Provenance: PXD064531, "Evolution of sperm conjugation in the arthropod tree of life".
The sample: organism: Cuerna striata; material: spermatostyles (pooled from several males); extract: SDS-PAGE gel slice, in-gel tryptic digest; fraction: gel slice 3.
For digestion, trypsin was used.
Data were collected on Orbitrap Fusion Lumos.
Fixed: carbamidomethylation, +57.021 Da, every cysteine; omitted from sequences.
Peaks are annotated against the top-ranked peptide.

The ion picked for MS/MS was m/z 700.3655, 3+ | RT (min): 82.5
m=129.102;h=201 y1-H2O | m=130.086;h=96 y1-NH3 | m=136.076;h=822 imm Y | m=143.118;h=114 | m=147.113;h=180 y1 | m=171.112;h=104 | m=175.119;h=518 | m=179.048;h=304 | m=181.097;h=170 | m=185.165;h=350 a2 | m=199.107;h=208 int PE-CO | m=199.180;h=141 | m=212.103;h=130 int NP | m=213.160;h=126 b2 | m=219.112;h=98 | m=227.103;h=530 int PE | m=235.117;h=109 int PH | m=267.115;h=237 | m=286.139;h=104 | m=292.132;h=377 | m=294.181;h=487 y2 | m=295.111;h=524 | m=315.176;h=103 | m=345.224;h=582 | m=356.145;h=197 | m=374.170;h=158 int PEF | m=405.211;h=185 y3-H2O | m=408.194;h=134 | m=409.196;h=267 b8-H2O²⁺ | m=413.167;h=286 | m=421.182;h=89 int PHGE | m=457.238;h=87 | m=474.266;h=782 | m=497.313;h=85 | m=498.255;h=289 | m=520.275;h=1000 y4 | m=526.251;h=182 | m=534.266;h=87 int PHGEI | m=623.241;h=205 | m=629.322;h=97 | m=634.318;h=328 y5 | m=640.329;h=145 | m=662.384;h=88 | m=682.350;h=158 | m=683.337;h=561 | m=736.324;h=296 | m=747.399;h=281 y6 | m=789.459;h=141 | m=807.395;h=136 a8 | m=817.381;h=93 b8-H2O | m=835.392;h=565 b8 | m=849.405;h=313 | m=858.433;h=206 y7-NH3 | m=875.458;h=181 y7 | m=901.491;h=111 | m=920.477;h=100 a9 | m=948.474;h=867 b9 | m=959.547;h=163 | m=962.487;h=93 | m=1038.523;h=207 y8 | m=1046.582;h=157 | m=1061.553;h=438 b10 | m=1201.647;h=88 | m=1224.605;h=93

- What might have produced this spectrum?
  VLDSPHGEIIYQLNPEFK
Conf.: 99%
Close rivals: n/a

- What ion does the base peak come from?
  m/z 520.275 is labelled y4, which refers to the last 4 residues (PEFK), charge 1+.

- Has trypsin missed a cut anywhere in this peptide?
  None were missed.

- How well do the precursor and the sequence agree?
  Error in ppm: +0.6 (calculated m/z 700.3651).